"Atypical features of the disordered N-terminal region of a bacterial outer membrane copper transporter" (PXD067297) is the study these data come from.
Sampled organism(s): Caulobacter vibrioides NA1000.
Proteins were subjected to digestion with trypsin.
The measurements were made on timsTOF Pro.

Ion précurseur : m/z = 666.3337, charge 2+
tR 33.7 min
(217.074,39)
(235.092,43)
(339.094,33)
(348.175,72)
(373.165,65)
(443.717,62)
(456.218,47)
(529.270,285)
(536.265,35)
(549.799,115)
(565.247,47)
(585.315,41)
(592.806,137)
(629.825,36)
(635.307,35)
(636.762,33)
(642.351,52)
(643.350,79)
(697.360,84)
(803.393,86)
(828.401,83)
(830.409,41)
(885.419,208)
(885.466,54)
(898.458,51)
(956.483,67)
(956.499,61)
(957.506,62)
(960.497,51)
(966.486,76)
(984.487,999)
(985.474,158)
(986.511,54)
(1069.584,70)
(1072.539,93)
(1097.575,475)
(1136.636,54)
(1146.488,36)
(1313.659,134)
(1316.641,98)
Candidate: GSDLRPAMGVLSE - 99%
Molecular formula: C55H94N16O20S
Monoisotopic mass: 1330.6551 Da
Explained intensity: 64%
Neutral mass: 1330.653 Da
Order not fixed by the main ion series: G1-R5, P6-A7
Fragment matches:
mz,ion
235.092,y2
348.175,y3
529.270,b5
592.806,b12^2+
635.307,y6
697.360,b7
803.393,y8
828.401,b8
885.419,b9
956.499,a10
957.506,a10 M+1
966.486,b10-18
984.487,b10
1069.584,a11
1097.575,b11